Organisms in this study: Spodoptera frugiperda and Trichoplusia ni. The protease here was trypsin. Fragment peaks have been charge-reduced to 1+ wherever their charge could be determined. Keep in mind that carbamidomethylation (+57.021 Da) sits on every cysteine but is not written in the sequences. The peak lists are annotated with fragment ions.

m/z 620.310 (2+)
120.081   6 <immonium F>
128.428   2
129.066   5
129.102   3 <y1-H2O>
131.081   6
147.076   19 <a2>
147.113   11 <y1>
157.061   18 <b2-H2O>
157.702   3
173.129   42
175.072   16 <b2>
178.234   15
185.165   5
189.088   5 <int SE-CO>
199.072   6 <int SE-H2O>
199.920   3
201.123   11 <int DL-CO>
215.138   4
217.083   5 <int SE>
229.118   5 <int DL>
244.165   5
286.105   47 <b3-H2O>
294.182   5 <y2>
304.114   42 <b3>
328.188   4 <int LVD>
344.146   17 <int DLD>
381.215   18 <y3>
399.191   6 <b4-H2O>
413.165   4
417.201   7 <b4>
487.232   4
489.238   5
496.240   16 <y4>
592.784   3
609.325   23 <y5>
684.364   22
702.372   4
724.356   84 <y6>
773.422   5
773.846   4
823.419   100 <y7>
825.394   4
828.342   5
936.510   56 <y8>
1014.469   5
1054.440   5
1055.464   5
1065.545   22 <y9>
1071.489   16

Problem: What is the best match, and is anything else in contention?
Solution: SSELVDLDSFK [confident]

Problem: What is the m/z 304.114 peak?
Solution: You are looking at b3 at m/z 304.114, which corresponds to the first 3 residues (SSE), charge 1+.

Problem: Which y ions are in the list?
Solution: y1, y2, y3, y4, y5, y6, y7, y8 and y9.